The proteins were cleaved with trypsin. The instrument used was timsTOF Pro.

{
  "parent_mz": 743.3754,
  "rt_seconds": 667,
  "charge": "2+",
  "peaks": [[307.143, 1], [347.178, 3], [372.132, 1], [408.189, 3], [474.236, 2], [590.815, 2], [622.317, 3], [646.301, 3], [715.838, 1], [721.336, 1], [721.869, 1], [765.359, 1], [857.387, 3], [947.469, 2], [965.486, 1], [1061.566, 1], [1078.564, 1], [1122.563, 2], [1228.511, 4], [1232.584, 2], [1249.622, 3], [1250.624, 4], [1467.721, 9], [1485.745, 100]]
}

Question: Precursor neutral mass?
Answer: Take the m/z, subtract 1.00728, multiply what remains by 2, and you get 1484.736 Da.

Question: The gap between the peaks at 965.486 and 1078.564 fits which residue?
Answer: With a residue mass of 113.084, leucine or isoleucine (L/I) matches the gap of 113.078.

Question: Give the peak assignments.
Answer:
  1485.745 parent
  1250.624 y11 M+1
  408.189 y3
  622.317 y5
  1249.622 y11
  646.301 b6-H2O
  347.178 b3-H2O
  947.469 b9-H2O
  474.236 b9-H2O^2
  1232.584 y11-NH3
  965.486 b9
  307.143 y2
  765.359 b7
  1078.564 b10

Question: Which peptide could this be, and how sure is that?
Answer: HVQNGQTVTLTC[+57.0215]K
Confidence: near certain, 99%

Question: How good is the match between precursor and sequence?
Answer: theoretical_mz=743.3776; error=-2.9 ppm.

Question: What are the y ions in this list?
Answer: y2, y3, y5 and y11.

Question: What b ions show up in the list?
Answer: b7, b9 and b10.